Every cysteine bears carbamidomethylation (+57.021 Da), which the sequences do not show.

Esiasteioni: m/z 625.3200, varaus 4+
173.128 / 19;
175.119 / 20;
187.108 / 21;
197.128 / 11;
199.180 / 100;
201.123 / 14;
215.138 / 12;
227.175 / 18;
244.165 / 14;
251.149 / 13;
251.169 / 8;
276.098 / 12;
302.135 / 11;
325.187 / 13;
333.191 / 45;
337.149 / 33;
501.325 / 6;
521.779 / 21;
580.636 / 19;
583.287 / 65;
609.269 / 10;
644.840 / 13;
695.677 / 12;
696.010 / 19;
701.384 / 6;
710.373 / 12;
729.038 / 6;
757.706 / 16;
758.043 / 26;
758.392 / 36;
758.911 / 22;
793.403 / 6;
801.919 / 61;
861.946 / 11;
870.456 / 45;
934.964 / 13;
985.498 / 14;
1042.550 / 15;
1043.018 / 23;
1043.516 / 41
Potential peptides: {"LISVDTEHSNIYLQNGPDRIGR at M+1": 0.85}
Modifications: none
Molecular formula: C107H173N33O36
Calculated mass: 2496.2721 Da
Source protein: Ceruloplasmin (CP, P00450)
Protein positions: 44-65
Peak assignments:
m/z 173.128: int IS-CO
m/z 175.119: y1
m/z 187.108: int SV
m/z 199.180: a2
m/z 201.123: int IS
m/z 227.175: b2
m/z 251.169: y4++
m/z 302.135: int SVD
m/z 501.325: y4
m/z 580.636: y15+++
m/z 644.840: y11++
m/z 695.677: y18+++
m/z 696.010: y18+++ 13C
m/z 701.384: y12++
m/z 757.706: y20+++
m/z 758.043: y20+++ 13C
m/z 758.392: b7
m/z 793.403: y14-NH3++
m/z 801.919: y14++
m/z 861.946: y15-NH3++
m/z 870.456: y15++
m/z 934.964: y16++
m/z 985.498: y17++
m/z 1043.018: y18++
m/z 1043.516: y18++ 13C

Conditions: This one is from Homo sapiens. The sample: material: lung tissue; clinical group: lung squamous cell carcinoma tumor; method: label-free LC-MS/MS, Q Exactive, basic reversed-phase fractionation; fraction: bRPLC fraction 02. enzyme=trypsin. Fragmentation | HCD.